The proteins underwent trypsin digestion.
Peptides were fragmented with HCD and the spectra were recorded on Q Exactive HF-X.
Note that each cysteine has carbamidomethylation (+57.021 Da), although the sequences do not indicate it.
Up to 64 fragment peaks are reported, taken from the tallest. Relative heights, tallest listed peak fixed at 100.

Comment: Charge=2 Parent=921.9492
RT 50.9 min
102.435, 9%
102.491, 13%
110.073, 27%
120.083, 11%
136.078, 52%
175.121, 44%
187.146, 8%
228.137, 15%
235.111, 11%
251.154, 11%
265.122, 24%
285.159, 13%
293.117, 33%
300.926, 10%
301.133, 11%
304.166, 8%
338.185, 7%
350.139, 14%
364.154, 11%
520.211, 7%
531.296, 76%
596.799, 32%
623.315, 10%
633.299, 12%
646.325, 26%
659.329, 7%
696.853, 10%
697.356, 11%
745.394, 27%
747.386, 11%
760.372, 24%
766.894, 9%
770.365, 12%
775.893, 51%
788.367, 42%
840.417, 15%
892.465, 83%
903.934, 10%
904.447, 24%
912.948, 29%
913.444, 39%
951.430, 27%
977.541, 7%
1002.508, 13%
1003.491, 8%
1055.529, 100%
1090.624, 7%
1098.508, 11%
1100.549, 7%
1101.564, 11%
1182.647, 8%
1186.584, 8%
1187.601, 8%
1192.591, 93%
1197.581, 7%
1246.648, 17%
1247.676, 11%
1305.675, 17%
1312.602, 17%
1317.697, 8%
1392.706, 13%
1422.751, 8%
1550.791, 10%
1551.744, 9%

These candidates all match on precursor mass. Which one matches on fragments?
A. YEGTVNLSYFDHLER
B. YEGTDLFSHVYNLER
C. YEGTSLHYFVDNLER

Pick C, YEGTSLHYFVDNLER.

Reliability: firm
Ion assignments:
mz,ion
110.073,immonium H
120.083,immonium F
136.078,immonium Y
175.121,y1
228.137,internal-NL
251.154,internal-LH
265.122,a2
293.117,b2
301.133,internal-HY
304.166,y2
338.185,internal-SLH
350.139,b3
520.211,b5-18
531.296,y4
596.799,y9^2
633.299,b6-18
646.325,y5
696.853,y11^2
697.356,y11^2 isotope
745.394,y6
747.386,y12^2
760.372,a7
766.894,y13-18^2
770.365,b13^2
775.893,y13^2
788.367,b7
840.417,y14^2
892.465,y7
912.948,precursor-18^2
913.444,precursor-17^2
951.430,b8
1055.529,y8
1098.508,b9
1192.591,y9
1197.581,b10
1305.675,y10
1312.602,b11
1392.706,y11
1550.791,y13